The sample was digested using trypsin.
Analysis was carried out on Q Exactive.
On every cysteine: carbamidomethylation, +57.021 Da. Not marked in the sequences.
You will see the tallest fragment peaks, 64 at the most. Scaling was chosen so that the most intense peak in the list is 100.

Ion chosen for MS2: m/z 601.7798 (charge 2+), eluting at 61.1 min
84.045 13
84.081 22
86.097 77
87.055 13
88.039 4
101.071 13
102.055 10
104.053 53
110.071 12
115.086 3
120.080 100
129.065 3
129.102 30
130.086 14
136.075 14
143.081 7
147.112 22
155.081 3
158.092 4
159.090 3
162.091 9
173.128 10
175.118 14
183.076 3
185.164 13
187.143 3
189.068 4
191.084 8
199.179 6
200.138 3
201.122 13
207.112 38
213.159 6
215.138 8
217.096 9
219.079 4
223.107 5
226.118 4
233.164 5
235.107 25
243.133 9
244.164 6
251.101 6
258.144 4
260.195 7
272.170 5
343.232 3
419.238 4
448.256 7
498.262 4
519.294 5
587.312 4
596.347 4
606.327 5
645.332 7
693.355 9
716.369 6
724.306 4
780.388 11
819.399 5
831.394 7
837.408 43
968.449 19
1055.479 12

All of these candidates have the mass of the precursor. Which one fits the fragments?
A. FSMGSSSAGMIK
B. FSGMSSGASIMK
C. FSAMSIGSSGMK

Candidate A, FSMGSSSAGMIK.

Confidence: confident, 99%
Peak labels: 147.112 is y1; 260.195 is y2; 448.256 is y4; 519.294 is y5; 606.327 is y6; 693.355 is y7; 780.388 is y8; 837.408 is y9; 968.449 is y10; 1055.479 is y11; 235.107 is b2; 129.102 is y1-H2O; 130.086 is y1-NH3; 819.399 is y9-H2O; 217.096 is b2-H2O; 207.112 is a2; 101.071 is internal AG-CO; 129.065 is internal AG; 189.068 is internal MG; 191.084 is internal SM-CO; 219.079 is internal SM; 84.081 is imm(K-NH3); 86.097 is imm(L/I); 104.053 is imm(M); 120.080 is imm(F)